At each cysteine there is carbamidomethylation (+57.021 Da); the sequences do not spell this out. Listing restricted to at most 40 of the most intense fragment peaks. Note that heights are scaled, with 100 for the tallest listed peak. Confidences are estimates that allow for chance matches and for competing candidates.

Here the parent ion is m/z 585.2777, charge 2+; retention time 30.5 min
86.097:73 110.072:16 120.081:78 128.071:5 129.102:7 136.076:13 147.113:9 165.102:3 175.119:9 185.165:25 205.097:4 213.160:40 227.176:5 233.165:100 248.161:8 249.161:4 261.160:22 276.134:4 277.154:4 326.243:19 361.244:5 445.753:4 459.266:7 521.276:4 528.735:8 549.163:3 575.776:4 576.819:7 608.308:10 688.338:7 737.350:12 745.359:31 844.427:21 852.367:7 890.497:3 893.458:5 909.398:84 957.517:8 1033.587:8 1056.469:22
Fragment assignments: y1 147.113; y2 248.161; y3 361.244; y4 521.276; y5 608.308; y6 737.350; y8 909.398; y9 1056.469; y9 2+ 528.735; b2 261.160; y1-H2O 129.102; a2 233.165; internal-FG 205.097; L/I immonium 86.097; F immonium 120.081
Peptide candidates:
1. LFGDESCITK	very high, 99%
PTMs: only the fixed ones
Formula: C50H80N12O18S
Precursor mass error: -2.2 ppm
Share of listed intensity explained: 63%
Backbone bonds with an ion: 8 of 9
Protein: K Homology domain-containing protein (PSYICH_LOCUS2350, A0A9P0G7W7)
Location: 106-115
Protein's organism: Psylliodes chrysocephalus
Precursor neutral mass: 1168.541 Da
Order not fixed by the main ion series: G3-D4
Probable second peptide in the scan: VLIVGGGDGGVAR [z=2] - y1 175.119; b2 213.160; b3 326.243; y5 459.266; y8 688.338; y9 745.359; y10 844.427; y11 957.517

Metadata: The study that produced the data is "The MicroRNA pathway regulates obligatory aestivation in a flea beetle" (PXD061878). organism=Psylliodes chrysocephalus. Sample details: material: whole body, adult females (pool of 4). Protein cleavage by trypsin. MS/MS on Q Exactive, fragmentation by HCD.